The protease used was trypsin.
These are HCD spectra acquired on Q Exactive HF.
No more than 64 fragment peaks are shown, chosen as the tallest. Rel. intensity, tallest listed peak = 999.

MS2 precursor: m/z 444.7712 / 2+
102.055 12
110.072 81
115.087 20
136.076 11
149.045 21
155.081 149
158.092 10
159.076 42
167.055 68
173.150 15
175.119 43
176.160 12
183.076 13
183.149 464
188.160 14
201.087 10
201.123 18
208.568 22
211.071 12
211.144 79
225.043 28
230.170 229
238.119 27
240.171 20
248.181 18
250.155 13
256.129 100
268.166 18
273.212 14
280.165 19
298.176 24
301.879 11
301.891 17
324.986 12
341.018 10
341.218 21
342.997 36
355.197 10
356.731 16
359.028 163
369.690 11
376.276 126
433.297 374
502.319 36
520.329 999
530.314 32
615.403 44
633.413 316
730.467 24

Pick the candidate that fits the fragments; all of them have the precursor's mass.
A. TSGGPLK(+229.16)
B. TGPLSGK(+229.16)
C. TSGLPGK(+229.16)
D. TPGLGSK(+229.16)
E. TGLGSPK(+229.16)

Option B. The counts of b and y ions that match are 1 for A, 7 for B, 2 for C, 4 for D and 3 for E.

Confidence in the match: firm
What each peak is:
y1 376.276
y2 433.297
y3 520.329
y4 633.413
y5 730.467
b2 159.076
b3 256.129
y3-H2O 502.319
y4-H2O 615.403
y5-H2O 2+ 356.731
b3-H2O 238.119
internal GP 155.081
internal PL-CO 183.149
internal LS 201.123
internal PL 211.144
internal GPL 268.166
internal PLS-H2O 280.165
internal PLS 298.176
internal GPLS 355.197
tag ion 230.170